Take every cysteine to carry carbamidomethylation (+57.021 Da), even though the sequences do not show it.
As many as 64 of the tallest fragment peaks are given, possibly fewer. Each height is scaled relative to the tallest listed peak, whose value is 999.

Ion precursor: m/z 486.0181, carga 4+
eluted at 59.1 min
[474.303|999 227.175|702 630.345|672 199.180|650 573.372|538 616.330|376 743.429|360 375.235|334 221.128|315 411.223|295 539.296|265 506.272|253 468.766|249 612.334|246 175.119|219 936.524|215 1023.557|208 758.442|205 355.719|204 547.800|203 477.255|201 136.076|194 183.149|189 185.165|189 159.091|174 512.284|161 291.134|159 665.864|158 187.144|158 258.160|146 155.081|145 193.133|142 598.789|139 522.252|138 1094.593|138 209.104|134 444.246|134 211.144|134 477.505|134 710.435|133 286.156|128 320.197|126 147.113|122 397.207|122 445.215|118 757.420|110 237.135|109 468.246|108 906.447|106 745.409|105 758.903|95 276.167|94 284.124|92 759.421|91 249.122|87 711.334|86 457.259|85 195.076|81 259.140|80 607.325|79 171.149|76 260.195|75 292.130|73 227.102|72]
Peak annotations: {"159.091": "immonium W", "175.119": "y1", "183.149": "internal PL-CO", "195.076": "b2-NH3", "209.104": "internal HA", "211.144": "internal PL", "227.102": "internal PE", "237.135": "internal VH", "258.160": "internal VW-CO", "259.140": "y2-NH3", "276.167": "y2", "286.156": "internal VW", "355.719": "y6²⁺", "375.235": "y3", "411.223": "y11³⁺", "444.246": "y12³⁺", "457.259": "y16⁴⁺", "468.766": "y8²⁺", "474.303": "y4", "506.272": "y13³⁺", "512.284": "y9²⁺", "539.296": "y14³⁺", "547.800": "y10²⁺", "573.372": "y5", "607.325": "y11-H2O²⁺", "616.330": "y11²⁺", "665.864": "y12²⁺", "710.435": "y6", "758.903": "y13²⁺", "936.524": "y8", "1023.557": "y9", "1094.593": "y10"}
Likeliest peptide: NPLVWVHASPEHVVVTR with an M+1 precursor - probable, 90%
Modified residues: none
Elemental formula: C89H138N26O23
Monoisotopic mass: 1939.0428 Da
Bonds covered: 14 of 16
From protein: Inter-alpha-trypsin inhibitor heavy chain H4 (ITIH4, Q14624)

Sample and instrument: Source organism: Homo sapiens. Experimental condition: material: lung tissue; clinical group: adjacent non-malignant lung tissue; method: nanoLC-MS/MS, Q Exactive Plus, data-dependent, label-free. Protein digestion was performed with trypsin. Fragmentation | HCD.